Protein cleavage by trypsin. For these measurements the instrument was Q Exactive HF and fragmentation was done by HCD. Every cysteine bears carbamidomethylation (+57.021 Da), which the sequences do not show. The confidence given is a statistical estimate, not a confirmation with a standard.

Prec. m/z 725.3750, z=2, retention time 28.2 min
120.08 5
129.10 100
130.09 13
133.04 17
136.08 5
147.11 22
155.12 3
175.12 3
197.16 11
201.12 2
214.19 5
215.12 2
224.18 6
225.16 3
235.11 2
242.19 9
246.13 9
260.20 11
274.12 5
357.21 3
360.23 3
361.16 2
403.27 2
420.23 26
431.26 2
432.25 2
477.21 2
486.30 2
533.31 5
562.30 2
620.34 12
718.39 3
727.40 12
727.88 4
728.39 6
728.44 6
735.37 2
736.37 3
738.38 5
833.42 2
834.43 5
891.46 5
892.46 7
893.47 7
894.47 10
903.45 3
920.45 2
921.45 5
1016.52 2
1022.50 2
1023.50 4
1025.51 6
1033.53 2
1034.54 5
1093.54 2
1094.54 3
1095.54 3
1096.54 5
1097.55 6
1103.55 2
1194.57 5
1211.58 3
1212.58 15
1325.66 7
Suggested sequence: KLDAMGVDSICIK
Confidence in the match: very strong
Competing matches: n/a
Modified residues: only the fixed ones | Elemental formula: C61H108N16O20S2 | Mass error: -0.9 ppm | Share of listed intensity explained: 54% | Cleavages seen: 10 of 12 | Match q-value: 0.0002 | Neutral mass: 1448.735 Da | Order taken from the database: K1-L2, G6-V7
Labelled peaks:
129.10,y1-18
130.09,y1-17
133.04,immonium C(cam)
147.11,y1
214.19,a2
224.18,b2-18
225.16,b2-17
242.19,b2
260.20,y2
357.21,b3
361.16,internal SIC
420.23,y3
533.31,y4
620.34,y5
735.37,y6
891.46,y8
1022.50,y9
1093.54,y10